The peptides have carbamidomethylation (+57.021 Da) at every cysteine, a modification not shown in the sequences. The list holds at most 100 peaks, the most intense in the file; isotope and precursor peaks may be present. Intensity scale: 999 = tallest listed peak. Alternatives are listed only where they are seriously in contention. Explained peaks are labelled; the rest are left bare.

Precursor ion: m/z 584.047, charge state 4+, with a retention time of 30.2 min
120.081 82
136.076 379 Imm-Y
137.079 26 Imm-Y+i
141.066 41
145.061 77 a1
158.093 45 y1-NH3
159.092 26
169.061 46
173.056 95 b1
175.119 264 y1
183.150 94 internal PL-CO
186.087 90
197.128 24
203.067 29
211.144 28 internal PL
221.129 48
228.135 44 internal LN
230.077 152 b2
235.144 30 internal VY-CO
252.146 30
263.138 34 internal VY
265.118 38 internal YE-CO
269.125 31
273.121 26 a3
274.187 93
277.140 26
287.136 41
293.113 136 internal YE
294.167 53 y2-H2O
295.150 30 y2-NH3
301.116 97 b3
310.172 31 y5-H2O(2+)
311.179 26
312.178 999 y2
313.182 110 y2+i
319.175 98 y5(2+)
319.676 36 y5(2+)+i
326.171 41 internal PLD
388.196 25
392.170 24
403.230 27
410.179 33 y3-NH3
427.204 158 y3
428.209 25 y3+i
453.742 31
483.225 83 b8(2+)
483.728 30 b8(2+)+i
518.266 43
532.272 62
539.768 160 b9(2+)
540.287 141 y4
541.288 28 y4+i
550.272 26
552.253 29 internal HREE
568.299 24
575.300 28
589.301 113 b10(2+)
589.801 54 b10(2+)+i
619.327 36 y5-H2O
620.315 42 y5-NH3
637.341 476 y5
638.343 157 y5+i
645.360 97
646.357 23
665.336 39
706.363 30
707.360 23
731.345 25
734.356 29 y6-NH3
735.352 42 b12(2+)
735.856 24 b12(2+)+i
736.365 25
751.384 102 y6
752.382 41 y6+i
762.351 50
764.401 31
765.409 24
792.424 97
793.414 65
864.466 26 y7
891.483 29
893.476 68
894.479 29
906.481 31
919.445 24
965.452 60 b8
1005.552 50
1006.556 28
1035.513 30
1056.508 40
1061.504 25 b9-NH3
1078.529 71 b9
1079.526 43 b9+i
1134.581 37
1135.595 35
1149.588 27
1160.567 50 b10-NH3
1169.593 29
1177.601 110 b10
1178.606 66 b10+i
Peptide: [+43.0058]-EGAIHREELVYELNPLDHR 90%
Backbone bonds with an ion: 13 of 18
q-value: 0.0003
Neutral mass: 2332.159 Da
Residues whose order the peaks leave open: I4-E8, Y11-E12

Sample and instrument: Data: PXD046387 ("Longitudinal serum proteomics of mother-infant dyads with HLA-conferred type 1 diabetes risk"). The sample material stems from Homo sapiens. Sample details: material: serum; clinical group: HLA-conferred type 1 diabetes risk; time: time of delivery. Digestion enzyme: trypsin. Instrument: Q Exactive HF, HCD.